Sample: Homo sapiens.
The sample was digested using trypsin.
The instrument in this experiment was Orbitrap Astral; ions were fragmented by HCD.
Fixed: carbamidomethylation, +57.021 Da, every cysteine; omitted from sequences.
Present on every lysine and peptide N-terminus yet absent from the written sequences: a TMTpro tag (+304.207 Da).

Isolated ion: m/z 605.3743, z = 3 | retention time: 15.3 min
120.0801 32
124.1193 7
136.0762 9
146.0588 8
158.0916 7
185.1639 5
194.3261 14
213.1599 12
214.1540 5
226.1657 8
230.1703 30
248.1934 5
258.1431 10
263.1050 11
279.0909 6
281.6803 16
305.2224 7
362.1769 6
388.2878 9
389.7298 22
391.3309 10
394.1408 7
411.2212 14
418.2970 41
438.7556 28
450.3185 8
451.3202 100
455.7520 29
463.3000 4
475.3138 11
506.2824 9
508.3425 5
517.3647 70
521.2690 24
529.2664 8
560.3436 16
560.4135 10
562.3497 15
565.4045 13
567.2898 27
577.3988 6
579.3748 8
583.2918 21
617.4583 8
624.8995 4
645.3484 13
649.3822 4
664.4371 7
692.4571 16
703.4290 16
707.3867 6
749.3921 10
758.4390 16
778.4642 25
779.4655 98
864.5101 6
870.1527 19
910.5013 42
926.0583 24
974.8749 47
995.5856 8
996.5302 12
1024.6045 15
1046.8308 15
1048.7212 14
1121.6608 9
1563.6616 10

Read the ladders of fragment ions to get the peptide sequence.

The precursor is at m/z 605.3743, its charge is 3+, and its neutral mass is 1813.101 Da.

y series, reading in from the C-terminus, initial value water plus a proton (19.018):
y1 451.3202: +432.3024 = K(+304.21)
y2 579.3748: +128.0546 = Q
y3 692.4571: +113.0823 = L/I
Whole peptide (MH+) minus the last y ion: 1121.65 = an unresolved gap

b ions, from the N-terminus, starting at a proton (1.007):
b1 418.2970: +417.2897 = L/I with the terminal +304.21
b2 517.3647: +99.0677 = V
b3 664.4371: +147.0724 = F
b4 779.4655: +115.0284 = D
b5 910.5013: +131.0358 = M

From b 910.5013, y 692.4571 and the neutral mass: 212.16 = possibly L/I + V (order not shown)

Reading, N- to C-terminus: LVFDM[212.16]LQK (unresolved stretches are given as masses). Read L as L or I.

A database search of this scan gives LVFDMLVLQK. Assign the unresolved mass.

212.16 Da is LV, whose residues add up to 212.152.
The whole peptide comes to 1813.103 Da, against 1813.101 measured.

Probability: 0.99
What each peak is:
imm F 120.0801
y1++ 226.1657
y2-NH3++ 281.6803
internal-FDM 394.1408
b1 418.2970
y1 451.3202
b2 517.3647
y2-NH3 562.3497
y2 579.3748
y8++ 649.3822
b3 664.4371
y3 692.4571
b4 779.4655
b5 910.5013